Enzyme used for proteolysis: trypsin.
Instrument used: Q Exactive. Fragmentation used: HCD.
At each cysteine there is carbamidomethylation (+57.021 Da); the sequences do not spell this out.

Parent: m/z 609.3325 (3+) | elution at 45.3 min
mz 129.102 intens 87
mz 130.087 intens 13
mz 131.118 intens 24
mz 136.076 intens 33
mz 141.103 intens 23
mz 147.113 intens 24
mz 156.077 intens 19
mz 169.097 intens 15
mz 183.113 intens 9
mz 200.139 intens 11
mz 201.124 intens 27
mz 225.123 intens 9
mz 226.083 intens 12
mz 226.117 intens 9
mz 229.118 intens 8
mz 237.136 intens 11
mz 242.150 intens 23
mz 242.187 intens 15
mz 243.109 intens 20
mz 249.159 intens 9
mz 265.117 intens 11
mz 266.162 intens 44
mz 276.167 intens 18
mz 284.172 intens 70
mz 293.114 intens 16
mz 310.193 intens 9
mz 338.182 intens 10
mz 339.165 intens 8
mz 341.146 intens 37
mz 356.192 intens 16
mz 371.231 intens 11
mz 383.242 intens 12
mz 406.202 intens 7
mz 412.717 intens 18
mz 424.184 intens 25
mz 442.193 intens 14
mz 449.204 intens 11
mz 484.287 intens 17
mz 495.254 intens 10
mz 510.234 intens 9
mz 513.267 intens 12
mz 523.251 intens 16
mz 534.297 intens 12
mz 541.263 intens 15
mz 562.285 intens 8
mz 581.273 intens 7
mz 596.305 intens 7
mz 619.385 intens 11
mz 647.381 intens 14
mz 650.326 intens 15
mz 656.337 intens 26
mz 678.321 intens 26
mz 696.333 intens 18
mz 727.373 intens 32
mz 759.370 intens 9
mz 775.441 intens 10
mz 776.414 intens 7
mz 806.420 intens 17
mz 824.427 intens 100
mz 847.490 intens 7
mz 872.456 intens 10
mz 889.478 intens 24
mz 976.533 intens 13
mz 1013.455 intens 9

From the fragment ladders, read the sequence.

Charge 3+ and m/z 609.3325 put the neutral mass of the precursor at 1824.976 Da.

y ladder, read from the C-terminal end, beginning with water plus a proton (19.018):
y1 147.113: +128.095 = K
y2 284.172: +137.059 = H
y3 383.242: +99.070 = V
y4 484.287: +101.045 = T
y6 656.337: +172.050 = a gap (could be D + G, in either order)
y7 727.373: +71.036 = A
y8 824.427: +97.054 = P
Subtract the last y ion from the whole peptide (MH+): 1001.56 = a stretch of undetermined residues

The b-ion series, read from the N-terminus, with a start of 1.007 (one proton):
b2 242.187: +241.180 = a gap (could be K + L/I, in either order)
b3 371.231: +129.044 = E
b4 534.297: +163.066 = Y
b5 647.381: +113.084 = L/I
b6 775.441: +128.060 = Q
b7 889.478: +114.037 = N

The complement of y 824.427 lies 113.09 from b 889.478: L/I

These steps get as far as (241.180 Da)EYLQNLPA(172.050 Da)TVHK, leaving the gaps open. L stands for leucine or isoleucine, which have the same mass.

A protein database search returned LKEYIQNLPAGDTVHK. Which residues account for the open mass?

241.180: LK, 241.179 by calculation
172.050: GD, 172.048 by calculation
Peptide mass: 1824.973 Da (calculated).

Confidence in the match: confident, 99%
Ions assigned: 129.102 y1-H2O; 130.087 y1-NH3; 136.076 immonium Y; 147.113 y1; 226.117 internal-PAG; 242.187 b2; 266.162 y2-H2O; 284.172 y2; 338.182 internal-TVH; 341.146 internal-PAGD; 356.192 internal-IQN; 371.231 b3; 383.242 y3; 412.717 y8^2+; 442.193 internal-PAGDT; 484.287 y4; 534.297 b4; 541.263 internal-PAGDTV; 619.385 a5; 647.381 b5; 656.337 y6; 727.373 y7; 775.441 b6; 806.420 y8-H2O; 824.427 y8; 872.456 b7-NH3; 889.478 b7